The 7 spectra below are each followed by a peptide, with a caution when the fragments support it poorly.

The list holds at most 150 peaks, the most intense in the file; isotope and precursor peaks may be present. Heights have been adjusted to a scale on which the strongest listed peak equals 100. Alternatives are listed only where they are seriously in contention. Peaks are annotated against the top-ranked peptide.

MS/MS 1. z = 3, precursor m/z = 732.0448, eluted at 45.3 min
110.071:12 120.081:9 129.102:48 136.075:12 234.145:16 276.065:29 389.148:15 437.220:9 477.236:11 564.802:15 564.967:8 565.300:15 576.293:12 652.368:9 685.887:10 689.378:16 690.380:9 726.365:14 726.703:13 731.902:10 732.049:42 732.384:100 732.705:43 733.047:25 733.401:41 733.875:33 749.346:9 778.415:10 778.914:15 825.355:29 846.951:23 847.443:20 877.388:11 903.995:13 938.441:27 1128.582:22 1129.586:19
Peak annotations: 110.071 H immonium, 129.102 y_1-H2O, 234.145 y_2, 276.065 b_2, 389.148 b_3, 477.236 y_4, 564.802 y_10 2+, 565.300 y_10 2+ isotope, 576.293 y_5, 652.368 int(PDNILV), 689.378 y_6, 690.380 y_6 isotope, 726.365 prec-NH3 3+, 726.703 prec-NH3 3+ isotope, 778.415 y_14 2+, 778.914 y_14 2+ isotope, 825.355 b_7, 846.951 y_15 2+, 938.441 b_8, 1128.582 y_10, 1129.586 y_10 isotope
Sequence: C[Carbamidomethyl]N[Deamidated]ILHADIKPDNILVNESK (99%)
Modifications: carbamidomethylation on C1 and deamidation on N2 | Intensity explained: 49% | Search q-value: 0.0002 | Neutral mass: 2193.113 Da | Order not shown by the fragments: C1-N2, A6-D7, P10-I13, N16-E17, S18-K19

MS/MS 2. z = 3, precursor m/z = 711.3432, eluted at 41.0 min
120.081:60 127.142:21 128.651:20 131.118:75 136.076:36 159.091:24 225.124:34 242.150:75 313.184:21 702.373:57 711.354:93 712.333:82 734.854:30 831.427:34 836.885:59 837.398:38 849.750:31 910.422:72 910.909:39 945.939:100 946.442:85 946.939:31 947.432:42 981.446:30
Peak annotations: 120.081 F immonium, 136.076 Y immonium, 225.124 b_2-NH3, 242.150 b_2, 313.184 b_3, 702.373 y_6, 734.854 y_11 2+, 831.427 y_7, 836.885 y_13 2+, 910.422 y_14 2+, 945.939 y_15 2+, 946.442 y_15 2+ isotope, 946.939 y_15 2+ 2nd isotope
Sequence: LQAFGFC[Carbamidomethyl]E[Carbamidomethyl]YKEPESTLR (20%) / LQAFGFC[Carbamidomethyl]EYK[Carbamidomethyl]EPESTLR (15%)
Too few site-determining ions to place the modification firmly.
Neutral mass: 2131.008 Da

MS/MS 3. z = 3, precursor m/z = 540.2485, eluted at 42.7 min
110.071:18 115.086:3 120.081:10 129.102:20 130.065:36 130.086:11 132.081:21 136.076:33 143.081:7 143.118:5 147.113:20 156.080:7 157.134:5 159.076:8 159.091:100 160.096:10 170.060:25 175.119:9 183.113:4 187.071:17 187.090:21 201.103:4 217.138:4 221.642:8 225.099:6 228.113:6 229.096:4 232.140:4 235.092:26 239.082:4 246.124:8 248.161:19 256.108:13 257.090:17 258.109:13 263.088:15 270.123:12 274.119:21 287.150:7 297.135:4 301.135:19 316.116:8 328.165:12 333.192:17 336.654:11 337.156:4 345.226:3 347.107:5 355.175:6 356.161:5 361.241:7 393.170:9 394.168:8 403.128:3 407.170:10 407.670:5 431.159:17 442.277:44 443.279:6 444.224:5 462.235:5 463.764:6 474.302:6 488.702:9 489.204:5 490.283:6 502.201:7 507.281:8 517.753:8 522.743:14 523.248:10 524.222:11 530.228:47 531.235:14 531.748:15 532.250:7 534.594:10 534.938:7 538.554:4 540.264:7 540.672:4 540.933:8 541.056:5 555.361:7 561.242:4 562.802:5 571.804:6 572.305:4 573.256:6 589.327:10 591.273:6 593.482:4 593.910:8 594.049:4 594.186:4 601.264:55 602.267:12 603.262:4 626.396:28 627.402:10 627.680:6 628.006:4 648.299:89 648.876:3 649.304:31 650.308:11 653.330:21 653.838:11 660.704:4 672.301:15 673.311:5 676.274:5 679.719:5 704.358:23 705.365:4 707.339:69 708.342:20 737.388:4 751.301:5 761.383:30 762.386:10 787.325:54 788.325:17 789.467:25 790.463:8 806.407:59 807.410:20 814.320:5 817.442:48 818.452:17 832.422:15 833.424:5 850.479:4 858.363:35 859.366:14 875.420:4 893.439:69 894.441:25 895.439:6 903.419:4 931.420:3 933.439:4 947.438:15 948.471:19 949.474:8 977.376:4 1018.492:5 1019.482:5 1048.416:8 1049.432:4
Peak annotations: 129.102 y_1-H2O, 130.086 y_1-NH3, 147.113 y_1, 159.091 W immonium, 160.096 W immonium isotope, 258.109 int(AAD), 274.119 a_3, 316.116 int(GEE), 333.192 y_2, 431.159 b_4, 444.224 y_3-H2O, 462.235 y_3, 530.228 b_5, 531.235 b_5 isotope, 591.273 y_4, 601.264 b_6, 602.267 b_6 isotope, 648.299 y_5, 649.304 y_5 isotope, 650.308 y_5 2nd isotope, 672.301 b_7, 761.383 y_6, 762.386 y_6 isotope, 787.325 b_8, 788.325 b_8 isotope, 832.422 y_7, 833.424 y_7 isotope, 858.363 b_9, 859.366 b_9 isotope, 947.438 y_8, 1018.492 y_9
Sequence: M[Oxidation]AT[Dehydrated]EVAADALGEEWK (55%) / M[Oxidation]ATE[Dehydrated]VAADALGEEWK (30%)
Too few site-determining ions to place the modification firmly.
Neutral mass: 1617.724 Da

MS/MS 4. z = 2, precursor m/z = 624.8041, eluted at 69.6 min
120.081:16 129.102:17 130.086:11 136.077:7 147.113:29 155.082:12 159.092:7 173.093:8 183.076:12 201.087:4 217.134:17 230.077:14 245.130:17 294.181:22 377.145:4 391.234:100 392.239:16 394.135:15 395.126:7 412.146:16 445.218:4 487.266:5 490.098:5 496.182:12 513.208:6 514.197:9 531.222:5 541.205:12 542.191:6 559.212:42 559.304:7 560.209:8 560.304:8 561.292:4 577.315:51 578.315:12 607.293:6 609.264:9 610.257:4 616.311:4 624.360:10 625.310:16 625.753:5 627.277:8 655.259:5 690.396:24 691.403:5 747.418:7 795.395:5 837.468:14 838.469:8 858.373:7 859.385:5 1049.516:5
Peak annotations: 120.081 F immonium, 129.102 y_1-H2O, 130.086 y_1-NH3, 147.113 y_1, 159.092 W immonium, 173.093 a_2, 183.076 b_2-H2O, 201.087 b_2, 217.134 int(PF-CO), 245.130 int(PF), 294.181 y_2, 391.234 y_3, 392.239 y_3 isotope, 394.135 b_4-H2O, 412.146 b_4, 531.222 a_5, 541.205 b_5-H2O, 542.191 b_5-NH3, 559.212 b_5, 559.304 y_4-H2O, 577.315 y_4, 578.315 y_4 isotope, 690.396 y_5, 691.403 y_5 isotope, 837.468 y_6, 838.469 y_6 isotope, 858.373 b_7
Sequence: EANN[Ammonia-loss]FLWPFK (40%) / EAN[Ammonia-loss]NFLWPFK (35%)
Too few site-determining ions to place the modification firmly.
Neutral mass: 1247.594 Da

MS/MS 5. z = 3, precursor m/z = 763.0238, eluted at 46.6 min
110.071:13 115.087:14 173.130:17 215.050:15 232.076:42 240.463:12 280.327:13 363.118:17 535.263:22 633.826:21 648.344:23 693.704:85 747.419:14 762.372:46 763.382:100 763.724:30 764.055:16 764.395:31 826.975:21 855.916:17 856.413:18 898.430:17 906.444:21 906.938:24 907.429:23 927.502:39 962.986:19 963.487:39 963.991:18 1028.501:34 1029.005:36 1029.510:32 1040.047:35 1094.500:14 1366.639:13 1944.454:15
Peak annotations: 110.071 H immonium, 232.076 b_2, 363.118 b_3, 535.263 y_4, 648.344 y_5, 747.419 y_6, 855.916 y_16 2+, 856.413 y_16 2+ isotope, 906.444 y_17 2+, 906.938 y_17 2+ isotope, 962.986 y_18 2+, 963.487 y_18 2+ isotope, 963.991 y_18 2+ 2nd isotope, 1028.501 y_19 2+, 1029.005 y_19 2+ isotope, 1029.510 y_19 2+ 2nd isotope, 1366.639 y_12
Sequence: AC[Carbamidomethyl]MLTTATAHD[Dehydrated]GDVNVISWSR (15%) / AC[Carbamidomethyl]MLTTATAHDGD[Dehydrated]VNVISWSR (15%) / AC[Carbamidomethyl]MLTT[Dehydrated]ATAHDGDVNVISWSR (5%) / AC[Carbamidomethyl]MLTTAT[Dehydrated]AHDGDVNVISWSR (5%)
Too few site-determining ions to place the modification firmly.
Neutral mass: 2286.050 Da

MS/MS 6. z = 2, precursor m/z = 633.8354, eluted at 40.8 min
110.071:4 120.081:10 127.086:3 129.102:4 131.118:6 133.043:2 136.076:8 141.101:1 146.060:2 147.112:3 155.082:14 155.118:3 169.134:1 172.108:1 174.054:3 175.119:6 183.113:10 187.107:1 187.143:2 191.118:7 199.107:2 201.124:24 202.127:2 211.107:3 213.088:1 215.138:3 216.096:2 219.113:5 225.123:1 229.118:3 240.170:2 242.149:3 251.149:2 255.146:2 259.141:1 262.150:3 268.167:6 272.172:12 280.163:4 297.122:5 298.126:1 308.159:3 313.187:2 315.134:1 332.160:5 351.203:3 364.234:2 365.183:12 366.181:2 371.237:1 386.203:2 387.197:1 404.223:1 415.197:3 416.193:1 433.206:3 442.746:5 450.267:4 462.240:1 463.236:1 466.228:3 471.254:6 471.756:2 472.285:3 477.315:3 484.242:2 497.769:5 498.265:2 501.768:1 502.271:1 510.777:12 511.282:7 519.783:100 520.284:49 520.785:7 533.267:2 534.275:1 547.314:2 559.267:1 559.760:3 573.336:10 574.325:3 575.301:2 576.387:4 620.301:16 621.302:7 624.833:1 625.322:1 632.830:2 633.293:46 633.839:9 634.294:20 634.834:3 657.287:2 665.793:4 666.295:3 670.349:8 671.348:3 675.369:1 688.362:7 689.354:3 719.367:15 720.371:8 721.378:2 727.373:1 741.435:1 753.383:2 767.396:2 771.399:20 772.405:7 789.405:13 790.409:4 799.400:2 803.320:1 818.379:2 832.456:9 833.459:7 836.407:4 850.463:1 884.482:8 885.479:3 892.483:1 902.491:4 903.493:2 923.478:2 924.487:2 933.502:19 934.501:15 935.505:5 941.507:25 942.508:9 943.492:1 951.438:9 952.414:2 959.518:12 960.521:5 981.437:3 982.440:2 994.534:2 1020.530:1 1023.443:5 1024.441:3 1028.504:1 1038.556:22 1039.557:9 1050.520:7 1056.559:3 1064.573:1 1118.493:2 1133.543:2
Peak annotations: 127.086 int(PG-CO), 155.082 int(PG), 175.119 y_1, 201.124 a_2, 202.127 a_2 isotope, 211.107 b_2-H2O, 229.118 b_2, 255.146 y_2-NH3, 268.167 int(IPG), 272.172 y_2, 308.159 b_3-H2O, 351.203 int(PGLT[Dehydrated]), 365.183 b_4-H2O, 371.237 y_3, 386.203 y_7 2+, 442.746 y_8 2+, 466.228 int(PGLT[Dehydrated]D), 471.254 y_9 2+, 471.756 y_9 2+ isotope, 472.285 y_4, 510.777 y_10-H2O 2+, 511.282 y_10-H2O 2+ isotope, 519.783 y_10 2+, 520.284 y_10 2+ isotope, 520.785 y_10 2+ 2nd isotope, 573.336 y_5, 624.833 prec-H2O 2+, 625.322 prec-NH3 2+, 633.839 prec 2+, 670.349 y_6-H2O, 671.348 y_6-H2O isotope, 688.362 y_6, 753.383 y_7-H2O, 771.399 y_7, 772.405 y_7 isotope, 884.482 y_8, 885.479 y_8 isotope, 941.507 y_9, 942.508 y_9 isotope, 1038.556 y_10, 1039.557 y_10 isotope
Sequence: DIPGLT[Dehydrated]DTTVPR (75%) / DIPGLTD[Dehydrated]TTVPR (10%)
Too few site-determining ions to place the modification firmly.
Neutral mass: 1265.656 Da

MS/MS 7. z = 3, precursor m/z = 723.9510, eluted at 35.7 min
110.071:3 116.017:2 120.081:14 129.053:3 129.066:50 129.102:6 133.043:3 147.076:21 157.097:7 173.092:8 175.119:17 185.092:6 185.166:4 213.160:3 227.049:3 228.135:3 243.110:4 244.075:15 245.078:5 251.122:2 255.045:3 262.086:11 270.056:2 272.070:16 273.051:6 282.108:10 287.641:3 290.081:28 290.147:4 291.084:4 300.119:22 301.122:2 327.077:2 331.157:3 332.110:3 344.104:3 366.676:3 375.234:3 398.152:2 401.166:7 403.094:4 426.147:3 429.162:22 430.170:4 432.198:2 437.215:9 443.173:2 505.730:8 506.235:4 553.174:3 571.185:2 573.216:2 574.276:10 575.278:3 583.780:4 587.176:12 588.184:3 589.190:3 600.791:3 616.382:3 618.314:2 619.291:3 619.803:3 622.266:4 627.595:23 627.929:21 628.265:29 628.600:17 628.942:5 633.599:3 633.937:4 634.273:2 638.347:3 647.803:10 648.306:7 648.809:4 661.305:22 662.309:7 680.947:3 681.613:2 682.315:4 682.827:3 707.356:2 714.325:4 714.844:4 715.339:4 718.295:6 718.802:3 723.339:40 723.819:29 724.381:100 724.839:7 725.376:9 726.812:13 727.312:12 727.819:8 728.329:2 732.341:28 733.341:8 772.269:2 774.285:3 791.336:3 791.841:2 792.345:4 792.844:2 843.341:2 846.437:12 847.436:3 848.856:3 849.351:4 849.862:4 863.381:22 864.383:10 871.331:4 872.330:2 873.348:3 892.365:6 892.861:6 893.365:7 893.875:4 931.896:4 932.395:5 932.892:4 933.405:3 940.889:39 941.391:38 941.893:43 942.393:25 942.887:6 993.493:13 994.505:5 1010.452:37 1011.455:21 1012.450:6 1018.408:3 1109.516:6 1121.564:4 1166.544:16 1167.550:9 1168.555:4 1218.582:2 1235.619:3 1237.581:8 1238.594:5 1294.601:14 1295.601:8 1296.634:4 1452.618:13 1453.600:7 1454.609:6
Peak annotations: 110.071 H immonium, 120.081 F immonium, 129.066 int(GA), 129.102 int(GV-CO), 133.043 C(cam) immonium, 157.097 int(GV), 175.119 y_1, 228.135 int(AGV), 262.086 a_2, 272.070 b_2-H2O, 287.641 y_4 2+, 290.081 b_2, 290.147 y_2, 291.084 b_2 isotope, 331.157 y_5 2+, 366.676 y_6 2+, 432.198 y_7 2+, 437.215 y_3, 505.730 y_8 2+, 506.235 y_8 2+ isotope, 574.276 y_4, 575.278 y_4 isotope, 583.780 y_10 2+, 587.176 b_5-H2O, 588.184 b_5-H2O isotope, 619.291 y_11 2+, 627.595 y_17 3+, 627.929 y_17 3+ isotope, 628.265 y_17 3+ 2nd isotope, 628.600 y_17 3+ 3rd isotope, 647.803 y_12 2+, 648.306 y_12 2+ isotope, 648.809 y_12 2+ 2nd isotope, 661.305 y_5, 662.309 y_5 isotope, 732.341 y_6, 733.341 y_6 isotope, 863.381 y_7, 864.383 y_7 isotope, 940.889 y_17 2+, 941.391 y_17 2+ isotope, 941.893 y_17 2+ 2nd isotope, 942.393 y_17 2+ 3rd isotope, 1010.452 y_8, 1011.455 y_8 isotope, 1012.450 y_8 2nd isotope, 1109.516 y_9, 1166.544 y_10, 1167.550 y_10 isotope, 1168.555 y_10 2nd isotope, 1237.581 y_11, 1238.594 y_11 isotope, 1294.601 y_12, 1295.601 y_12 isotope
Sequence: EC[Carbamidomethyl]P[Oxidation]SDE[Dehydrated]C[Carbamidomethyl]GAGVFMASHFDR (90%)
Modifications: carbamidomethylation on C2, oxidation on P3, dehydration on E6 and carbamidomethylation on C7 | Intensity explained: 53% | Neutral mass: 2168.831 Da | Order not shown by the fragments: E1-C2, P3-C7

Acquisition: Sample organism: Homo sapiens. The study asks how the deubiquitinase JOSD2 promotes non-small cell lung cancer growth, and it identifies LKB1 as a substrate whose kinase activity JOSD2 suppresses. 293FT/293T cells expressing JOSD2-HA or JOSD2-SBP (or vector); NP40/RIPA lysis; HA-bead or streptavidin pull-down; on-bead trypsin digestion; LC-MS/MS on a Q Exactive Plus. The sample: material: cell lysate affinity pull-down. For digestion, trypsin was used. Instrument: Q Exactive Plus; fragmentation: HCD.